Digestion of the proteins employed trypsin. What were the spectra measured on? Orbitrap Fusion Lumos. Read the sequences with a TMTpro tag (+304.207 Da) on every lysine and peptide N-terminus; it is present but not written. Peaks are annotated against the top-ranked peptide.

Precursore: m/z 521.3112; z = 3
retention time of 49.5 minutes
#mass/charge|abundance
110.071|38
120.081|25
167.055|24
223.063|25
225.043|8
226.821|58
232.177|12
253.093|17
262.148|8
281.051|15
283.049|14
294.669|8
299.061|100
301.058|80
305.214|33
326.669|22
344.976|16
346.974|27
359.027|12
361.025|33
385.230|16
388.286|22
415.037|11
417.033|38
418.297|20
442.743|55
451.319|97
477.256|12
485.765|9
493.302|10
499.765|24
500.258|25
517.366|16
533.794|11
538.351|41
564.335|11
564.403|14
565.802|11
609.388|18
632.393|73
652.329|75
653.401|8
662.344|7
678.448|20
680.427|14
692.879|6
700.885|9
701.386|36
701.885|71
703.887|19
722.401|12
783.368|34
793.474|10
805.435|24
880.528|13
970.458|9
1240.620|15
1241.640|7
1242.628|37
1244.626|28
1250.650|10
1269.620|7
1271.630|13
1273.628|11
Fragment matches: 451.319 is y1 +K; 564.403 is y2 +I; 678.448 is y3 +N; 793.474 is y4 +D; 418.297 is b1 +L; 517.366 is b2 +V; 632.393 is b3 +D; 385.230 is b4 2+ +H; 442.743 is b5 2+ +D; 499.765 is b6 2+ +N; 110.071 is immonium H; 305.214 is whole tag
Rank 1: LVDHDNIK, 0.99
PTMs: only the fixed ones
Chemical formula: C57[13C]14H118N14[15N]4O20
Theoretical neutral mass: 1560.9121 Da
Precursor error: -0.2 ppm
Share of listed intensity explained: 26%
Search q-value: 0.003
Precursor neutral mass: 1560.912 Da
Residues whose order the peaks leave open: none